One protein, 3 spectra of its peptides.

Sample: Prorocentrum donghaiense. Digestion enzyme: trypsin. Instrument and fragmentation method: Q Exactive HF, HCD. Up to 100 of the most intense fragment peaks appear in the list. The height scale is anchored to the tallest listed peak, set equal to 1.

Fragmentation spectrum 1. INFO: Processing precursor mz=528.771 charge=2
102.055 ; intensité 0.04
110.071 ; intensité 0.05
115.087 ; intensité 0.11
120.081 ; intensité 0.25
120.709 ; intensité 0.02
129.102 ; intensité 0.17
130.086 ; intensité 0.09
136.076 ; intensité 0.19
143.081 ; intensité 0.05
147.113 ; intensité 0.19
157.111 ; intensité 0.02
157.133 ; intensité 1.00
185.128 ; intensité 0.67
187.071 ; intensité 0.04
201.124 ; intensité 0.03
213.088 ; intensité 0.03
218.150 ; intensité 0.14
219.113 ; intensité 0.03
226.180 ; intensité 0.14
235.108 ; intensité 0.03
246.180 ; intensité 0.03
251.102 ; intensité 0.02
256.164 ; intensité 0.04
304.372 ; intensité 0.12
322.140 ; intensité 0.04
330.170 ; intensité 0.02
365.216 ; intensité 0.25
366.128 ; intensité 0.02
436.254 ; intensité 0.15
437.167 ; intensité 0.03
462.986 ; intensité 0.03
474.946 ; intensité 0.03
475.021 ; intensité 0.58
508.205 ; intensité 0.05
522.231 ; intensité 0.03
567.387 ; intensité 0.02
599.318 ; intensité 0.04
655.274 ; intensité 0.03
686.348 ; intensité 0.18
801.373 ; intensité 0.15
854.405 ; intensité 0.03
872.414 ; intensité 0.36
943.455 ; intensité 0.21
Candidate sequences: {"LAADSYAFAK": "99%"}
Annotation: 115.09 = internal AA-CO, 120.08 = immonium F, 129.10 = y1-H2O, 130.09 = y1-NH3, 136.08 = immonium Y, 143.08 = internal AA, 147.11 = y1, 157.13 = a2, 185.13 = b2, 187.07 = internal AD, 201.12 = y2-NH3, 218.15 = y2, 219.11 = internal AF, 235.11 = internal YA, 251.10 = internal SY, 256.16 = b3, 322.14 = internal SYA, 365.22 = y3, 366.13 = internal DSY, 436.25 = y4, 437.17 = internal ADSY, 599.32 = y5, 686.35 = y6, 801.37 = y7, 854.41 = y8-H2O, 872.41 = y8, 943.46 = y9

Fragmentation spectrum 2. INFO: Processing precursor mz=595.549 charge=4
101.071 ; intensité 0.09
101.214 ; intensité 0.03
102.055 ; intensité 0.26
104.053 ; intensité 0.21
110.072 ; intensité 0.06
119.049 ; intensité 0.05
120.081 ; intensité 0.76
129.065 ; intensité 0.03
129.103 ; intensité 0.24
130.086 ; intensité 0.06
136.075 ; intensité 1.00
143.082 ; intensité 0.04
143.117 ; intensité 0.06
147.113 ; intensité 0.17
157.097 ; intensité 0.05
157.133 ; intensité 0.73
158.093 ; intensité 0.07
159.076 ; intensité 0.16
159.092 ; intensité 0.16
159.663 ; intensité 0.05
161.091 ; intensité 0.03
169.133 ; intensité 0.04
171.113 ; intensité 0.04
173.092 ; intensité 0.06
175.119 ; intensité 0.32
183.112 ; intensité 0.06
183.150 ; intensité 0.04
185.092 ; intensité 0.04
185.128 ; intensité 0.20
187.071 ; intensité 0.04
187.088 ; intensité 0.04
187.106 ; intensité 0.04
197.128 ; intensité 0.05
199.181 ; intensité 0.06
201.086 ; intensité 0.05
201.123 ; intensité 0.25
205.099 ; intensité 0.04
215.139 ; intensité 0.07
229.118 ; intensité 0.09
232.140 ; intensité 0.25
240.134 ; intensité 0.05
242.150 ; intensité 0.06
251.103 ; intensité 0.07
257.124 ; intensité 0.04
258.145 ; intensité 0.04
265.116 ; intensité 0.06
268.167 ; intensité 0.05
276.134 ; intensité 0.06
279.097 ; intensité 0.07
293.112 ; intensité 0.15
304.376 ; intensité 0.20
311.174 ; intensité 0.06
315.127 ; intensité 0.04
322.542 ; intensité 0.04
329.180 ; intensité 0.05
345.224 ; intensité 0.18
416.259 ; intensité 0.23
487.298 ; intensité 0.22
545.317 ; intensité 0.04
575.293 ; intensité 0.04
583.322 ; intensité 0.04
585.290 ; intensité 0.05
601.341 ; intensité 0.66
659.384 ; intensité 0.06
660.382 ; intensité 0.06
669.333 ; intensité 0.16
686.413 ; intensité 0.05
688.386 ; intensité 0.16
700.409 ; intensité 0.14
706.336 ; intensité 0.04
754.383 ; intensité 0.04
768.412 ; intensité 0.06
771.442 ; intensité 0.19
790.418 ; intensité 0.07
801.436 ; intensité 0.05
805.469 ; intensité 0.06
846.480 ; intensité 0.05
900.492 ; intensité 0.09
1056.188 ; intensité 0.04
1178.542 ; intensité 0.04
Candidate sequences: {"AIGSIDASGVTSAADYEAVNAALGR": "99%"}
Annotation: 102.06 = immonium E, 129.10 = internal GV-CO, 136.08 = immonium Y, 143.08 = internal AA, 143.12 = internal IG-CO, 157.10 = internal GV, 157.13 = a2, 158.09 = y1-NH3, 159.08 = internal AS, 171.11 = internal IG, 173.09 = internal EA-CO, 175.12 = y1, 183.11 = internal SI-H2O, 185.13 = b2, 187.07 = internal DA, 201.09 = internal EA, 201.12 = internal SI, 229.12 = internal ID, 232.14 = y2, 240.13 = internal IGS-H2O, 242.15 = b3, 251.10 = internal DY-CO, 257.12 = internal NAA, 258.15 = internal IGS, 265.12 = internal YE-CO, 279.10 = internal DY, 293.11 = internal YE, 311.17 = b4-H2O, 329.18 = b4, 345.22 = y3, 416.26 = y4, 487.30 = y5, 601.34 = y6, 700.41 = y7, 771.44 = y8, 900.49 = y9

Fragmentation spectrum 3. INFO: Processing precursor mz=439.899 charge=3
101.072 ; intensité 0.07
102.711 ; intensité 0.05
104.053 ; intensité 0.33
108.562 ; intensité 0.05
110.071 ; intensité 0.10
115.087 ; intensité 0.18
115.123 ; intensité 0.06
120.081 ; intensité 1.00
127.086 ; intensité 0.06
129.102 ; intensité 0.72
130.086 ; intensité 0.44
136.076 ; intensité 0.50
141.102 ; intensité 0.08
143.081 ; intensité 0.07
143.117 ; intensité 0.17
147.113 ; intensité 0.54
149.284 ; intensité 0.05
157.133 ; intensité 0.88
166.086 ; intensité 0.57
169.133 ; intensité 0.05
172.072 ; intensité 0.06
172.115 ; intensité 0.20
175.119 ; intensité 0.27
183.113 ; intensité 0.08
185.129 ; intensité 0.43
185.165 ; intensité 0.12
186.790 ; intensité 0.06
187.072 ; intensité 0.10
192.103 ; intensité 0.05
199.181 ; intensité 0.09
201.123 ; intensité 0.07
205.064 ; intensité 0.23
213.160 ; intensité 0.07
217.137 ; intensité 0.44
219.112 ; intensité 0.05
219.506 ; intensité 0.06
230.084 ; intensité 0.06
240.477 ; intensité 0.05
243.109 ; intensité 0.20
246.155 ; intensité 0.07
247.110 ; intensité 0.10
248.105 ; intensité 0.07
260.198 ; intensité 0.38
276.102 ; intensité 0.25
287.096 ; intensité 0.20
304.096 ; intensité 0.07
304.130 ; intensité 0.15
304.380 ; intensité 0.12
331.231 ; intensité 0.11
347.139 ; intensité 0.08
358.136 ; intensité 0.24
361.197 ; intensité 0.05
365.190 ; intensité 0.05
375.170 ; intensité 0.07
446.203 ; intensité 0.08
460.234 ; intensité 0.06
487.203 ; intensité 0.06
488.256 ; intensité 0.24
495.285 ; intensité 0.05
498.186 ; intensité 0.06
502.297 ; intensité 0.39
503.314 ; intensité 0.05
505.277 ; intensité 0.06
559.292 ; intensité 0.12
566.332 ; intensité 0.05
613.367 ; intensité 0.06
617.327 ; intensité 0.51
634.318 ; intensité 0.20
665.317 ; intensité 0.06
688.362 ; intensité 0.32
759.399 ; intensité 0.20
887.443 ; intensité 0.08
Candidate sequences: {"AIVM[+15.9949]GAAADGNALK": "99%"}
Annotation: 104.05 = immonium M, 129.10 = y1-H2O, 130.09 = y1-NH3, 147.11 = y1, 157.13 = a2, 185.13 = b2, 243.11 = internal GNA, 260.20 = y2, 276.10 = internal M[+15.9949]GA, 287.10 = internal DGN, 304.13 = internal VM[+15.9949]G, 331.23 = y3, 347.14 = internal M[+15.9949]GAA, 358.14 = internal ADGN, 375.17 = internal VM[+15.9949]GA, 488.26 = b5, 502.30 = y5, 559.29 = b6, 566.33 = b7-CH4SO, 617.33 = y6, 688.36 = y7, 759.40 = y8

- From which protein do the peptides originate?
  Peridinin-chlorophyll a-binding protein (PCP, A0A2U8YM09).

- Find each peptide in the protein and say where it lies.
  LAADSYAFAK (63-72), AIVMGAAADGNALK (263-276), AIGSIDASGVTSAADYEAVNAALGR (285-309).

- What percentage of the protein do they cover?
  They cover 13% of the protein, 49 of its 365 residues.